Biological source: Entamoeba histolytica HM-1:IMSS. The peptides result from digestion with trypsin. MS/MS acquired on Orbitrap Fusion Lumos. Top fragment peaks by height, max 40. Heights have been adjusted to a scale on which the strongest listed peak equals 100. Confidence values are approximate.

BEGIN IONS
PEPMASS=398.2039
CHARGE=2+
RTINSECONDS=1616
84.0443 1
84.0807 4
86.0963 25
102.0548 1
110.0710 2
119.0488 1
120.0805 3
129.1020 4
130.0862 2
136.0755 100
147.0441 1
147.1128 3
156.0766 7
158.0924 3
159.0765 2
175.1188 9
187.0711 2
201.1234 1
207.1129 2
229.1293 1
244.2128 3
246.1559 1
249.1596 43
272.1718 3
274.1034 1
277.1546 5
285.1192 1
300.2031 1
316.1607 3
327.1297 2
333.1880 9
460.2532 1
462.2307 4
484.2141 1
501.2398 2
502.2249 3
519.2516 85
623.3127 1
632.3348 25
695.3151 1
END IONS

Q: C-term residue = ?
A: Arginine [R].

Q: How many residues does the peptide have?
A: A total of 7 residues.

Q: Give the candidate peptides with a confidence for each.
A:
- YLGESAR | confident

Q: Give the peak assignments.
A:
* 84.0443 = E-H2O immonium
* 86.0963 = L/I immonium
* 102.0548 = E immonium
* 136.0755 = Y immonium
* 158.0924 = y1-NH3
* 159.0765 = internal-SA
* 175.1188 = y1
* 187.0711 = internal-GE
* 229.1293 = y2-NH3
* 246.1559 = y2
* 249.1596 = a2
* 274.1034 = internal-GES
* 277.1546 = b2
* 333.1880 = y3
* 462.2307 = y4
* 501.2398 = y5-H2O
* 502.2249 = y5-NH3
* 519.2516 = y5
* 632.3348 = y6

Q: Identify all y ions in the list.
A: y1, y2, y3, y4, y5 and y6.

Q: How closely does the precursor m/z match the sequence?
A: With a calculated m/z of 398.2034, the error comes to +1.2 ppm.

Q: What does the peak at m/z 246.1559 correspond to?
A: Assignment for m/z 246.1559: y2, i.e. the last 2 residues (AR), charge 1+.

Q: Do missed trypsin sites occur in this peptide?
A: It has none.